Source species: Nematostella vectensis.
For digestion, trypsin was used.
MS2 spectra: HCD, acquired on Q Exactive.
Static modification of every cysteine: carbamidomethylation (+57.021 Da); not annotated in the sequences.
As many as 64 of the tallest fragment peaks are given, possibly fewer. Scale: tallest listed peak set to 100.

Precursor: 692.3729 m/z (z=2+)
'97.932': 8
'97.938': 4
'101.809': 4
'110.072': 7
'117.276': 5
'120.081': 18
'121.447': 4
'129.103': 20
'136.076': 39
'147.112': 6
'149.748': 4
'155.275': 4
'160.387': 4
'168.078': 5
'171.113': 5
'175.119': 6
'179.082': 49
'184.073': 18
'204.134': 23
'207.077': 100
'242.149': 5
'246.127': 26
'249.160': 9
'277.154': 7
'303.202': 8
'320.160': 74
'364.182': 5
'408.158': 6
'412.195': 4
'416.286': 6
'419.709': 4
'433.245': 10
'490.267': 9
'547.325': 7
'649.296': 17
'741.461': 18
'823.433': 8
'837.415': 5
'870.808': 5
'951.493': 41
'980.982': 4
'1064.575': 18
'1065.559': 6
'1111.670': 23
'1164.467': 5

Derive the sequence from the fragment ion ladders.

The precursor ion (m/z 692.3729, charge 2+) has a neutral mass of 1382.731 Da.

Reading from the C-terminal end, the y series starts at water plus a proton (19.018):
y1 147.112: +128.094 = K
y2 204.134: +57.022 = G
y3 303.202: +99.068 = V
y4 416.286: +113.084 = L/I
y5 547.325: +131.039 = M
y7 823.433: +276.108 = a gap that may be E + F (this step gives no order)
y? 951.493: +128.060 = a gap that may be Q, or A + G (this step gives no order)
y? 1064.575: +113.082 = L/I
MH+ - last y ion: 319.16 = a gap that may be R + Y (this step gives no order)

The b series goes from the N-terminus, and its starting value is a proton (1.007):
b1 207.077: +206.070 = Y with the terminal +43.01
b2 320.160: +113.083 = L/I
b3 433.245: +113.085 = L/I
b4 490.267: +57.022 = G
b? 837.415: +347.148 = an unassigned stretch

Joining the ladders at b 490.267 and y 823.433: 71.05 = A

From these steps alone: (+43.01)-YLLGA[276.108 Da]MLVGK. Any L could be I.

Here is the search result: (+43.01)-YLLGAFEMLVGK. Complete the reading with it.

The gap of 276.108 is FE, calculated 276.111.
Total: 1382.727 Da calculated, 1382.731 Da from the precursor.

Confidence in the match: probable, 90%
Annotated peaks:
b1	207.077
b2	320.160
a1	179.082
y9	951.493
imm. Y	136.076
y2	204.134
y1-H2O	129.103
y10	1064.575
imm. F	120.081
b3	433.245
b4	490.267
y7	823.433
y3	303.202
y5	547.325
int FEM	408.158
y1	147.112
y4	416.286
b7	837.415
int LG	171.113
int LGA	242.149